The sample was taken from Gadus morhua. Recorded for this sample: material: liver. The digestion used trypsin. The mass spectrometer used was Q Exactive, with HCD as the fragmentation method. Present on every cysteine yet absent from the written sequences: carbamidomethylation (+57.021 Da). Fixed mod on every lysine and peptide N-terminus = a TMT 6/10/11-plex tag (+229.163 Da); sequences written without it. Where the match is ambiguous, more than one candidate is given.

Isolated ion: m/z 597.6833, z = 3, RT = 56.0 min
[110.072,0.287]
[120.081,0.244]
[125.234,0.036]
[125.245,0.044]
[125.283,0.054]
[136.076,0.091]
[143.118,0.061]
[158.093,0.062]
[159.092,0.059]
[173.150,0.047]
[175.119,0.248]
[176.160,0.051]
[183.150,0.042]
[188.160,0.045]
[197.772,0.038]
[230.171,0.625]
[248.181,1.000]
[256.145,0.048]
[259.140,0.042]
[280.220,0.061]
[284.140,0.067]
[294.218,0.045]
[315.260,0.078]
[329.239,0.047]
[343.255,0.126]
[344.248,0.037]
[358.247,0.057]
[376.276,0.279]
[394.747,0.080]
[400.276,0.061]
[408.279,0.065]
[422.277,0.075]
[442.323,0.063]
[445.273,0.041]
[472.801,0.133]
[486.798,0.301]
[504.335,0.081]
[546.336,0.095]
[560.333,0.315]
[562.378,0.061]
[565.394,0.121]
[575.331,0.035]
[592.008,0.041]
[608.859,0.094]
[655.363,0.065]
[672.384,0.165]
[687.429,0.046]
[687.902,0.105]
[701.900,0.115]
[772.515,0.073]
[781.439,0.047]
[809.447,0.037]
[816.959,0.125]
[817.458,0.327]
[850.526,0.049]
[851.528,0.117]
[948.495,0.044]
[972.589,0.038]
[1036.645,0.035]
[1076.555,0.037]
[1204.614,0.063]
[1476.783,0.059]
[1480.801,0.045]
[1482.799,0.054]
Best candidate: KQQEFPWLTR
Probability correct: 99%
Mods: only the fixed ones | Monoisotopic mass: 1790.0245 Da | Precursor error: +2.0 ppm | Matched intensity: 38% | Bonds covered: 8 of 9 | Protein match: 2-hydroxyacyl-CoA lyase (hacl1, A0A8C5BW09) | Residues: 562-571 | Species: Gadus morhua
Peak annotations:
* 175.119 = y1
* 575.331 = y4
* 672.384 = y5
* 948.495 = y7
* 1076.555 = y8
* 1204.614 = y9
* 294.218 = b1(2+)
* 358.247 = b2(2+)
* 422.277 = b3(2+)
* 972.589 = b4
* 486.798 = b4(2+)
* 560.333 = b5(2+)
* 608.859 = b6(2+)
* 701.900 = b7(2+)
* 158.093 = y1-NH3
* 259.140 = y2-NH3
* 655.363 = y5-NH3
* 592.008 = prec-NH3(3+)
* 120.081 = imm(F)
* 159.092 = imm(W)
* 230.171 = tag ion